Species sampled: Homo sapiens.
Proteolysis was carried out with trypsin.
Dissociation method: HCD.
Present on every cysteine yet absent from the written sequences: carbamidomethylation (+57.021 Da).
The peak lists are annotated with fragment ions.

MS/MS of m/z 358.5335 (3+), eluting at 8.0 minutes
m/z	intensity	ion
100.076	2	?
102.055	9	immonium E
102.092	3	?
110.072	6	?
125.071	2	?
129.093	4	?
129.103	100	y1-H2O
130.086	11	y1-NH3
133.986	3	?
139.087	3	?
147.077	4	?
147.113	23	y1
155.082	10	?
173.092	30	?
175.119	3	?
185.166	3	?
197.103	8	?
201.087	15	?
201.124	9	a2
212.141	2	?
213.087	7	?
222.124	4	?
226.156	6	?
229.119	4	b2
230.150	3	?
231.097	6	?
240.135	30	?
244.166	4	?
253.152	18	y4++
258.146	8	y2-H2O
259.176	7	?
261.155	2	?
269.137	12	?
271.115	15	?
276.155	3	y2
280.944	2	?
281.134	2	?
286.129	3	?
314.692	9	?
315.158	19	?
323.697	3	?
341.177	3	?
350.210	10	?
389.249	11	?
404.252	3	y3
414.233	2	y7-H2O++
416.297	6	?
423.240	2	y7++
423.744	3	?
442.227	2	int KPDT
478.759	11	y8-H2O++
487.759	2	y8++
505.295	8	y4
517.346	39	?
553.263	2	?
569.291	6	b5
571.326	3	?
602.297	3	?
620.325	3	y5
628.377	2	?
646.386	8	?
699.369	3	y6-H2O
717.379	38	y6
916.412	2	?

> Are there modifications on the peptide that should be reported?
The answer is no.

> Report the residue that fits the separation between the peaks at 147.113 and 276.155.
The match is glutamate (E): gap 129.042, residue mass 129.043.

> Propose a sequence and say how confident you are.
VEKPDTKEK - high, 99%

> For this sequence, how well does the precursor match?
Calculated m/z: 358.5328; error: +2.1 ppm.

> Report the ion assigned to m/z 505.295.
mz=505.295; ion=y4; description=the last 4 residues (TKEK), charge 1+

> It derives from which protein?
Large ribosomal subunit protein eL6 (RPL6, Q02878), residues 6 to 14.

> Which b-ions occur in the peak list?
b2 and b5.